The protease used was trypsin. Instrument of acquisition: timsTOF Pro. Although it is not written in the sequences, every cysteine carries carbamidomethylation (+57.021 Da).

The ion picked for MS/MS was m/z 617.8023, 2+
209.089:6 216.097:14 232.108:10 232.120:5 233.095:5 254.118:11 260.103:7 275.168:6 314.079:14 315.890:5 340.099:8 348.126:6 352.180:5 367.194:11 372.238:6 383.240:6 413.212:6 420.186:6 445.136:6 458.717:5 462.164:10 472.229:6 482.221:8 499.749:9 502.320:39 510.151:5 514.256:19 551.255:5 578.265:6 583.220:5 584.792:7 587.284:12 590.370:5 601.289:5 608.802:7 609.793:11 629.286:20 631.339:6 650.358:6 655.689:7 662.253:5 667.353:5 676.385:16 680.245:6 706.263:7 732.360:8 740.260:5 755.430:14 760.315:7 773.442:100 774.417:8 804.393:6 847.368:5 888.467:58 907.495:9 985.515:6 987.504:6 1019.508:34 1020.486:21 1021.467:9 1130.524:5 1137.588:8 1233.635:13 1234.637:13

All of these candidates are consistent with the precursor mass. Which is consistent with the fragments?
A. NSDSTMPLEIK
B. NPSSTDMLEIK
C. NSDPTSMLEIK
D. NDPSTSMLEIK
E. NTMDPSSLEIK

E - NTMDPSSLEIK. b and y ions matched: 1 for A, 1 for B, 1 for C, 1 for D and 7 for E.

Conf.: 99%
Assigned peaks: 502.320 -> y(4) | 676.385 -> y(6) | 773.442 -> y(7) | 888.467 -> y(8) | 1019.508 -> y(9) | 216.097 -> b(2) | 462.164 -> b(4) | 755.430 -> y(7)-H2O | 445.136 -> b(4)-NH3 | 608.802 -> precursor-H2O²⁺ | 233.095 -> internal-TM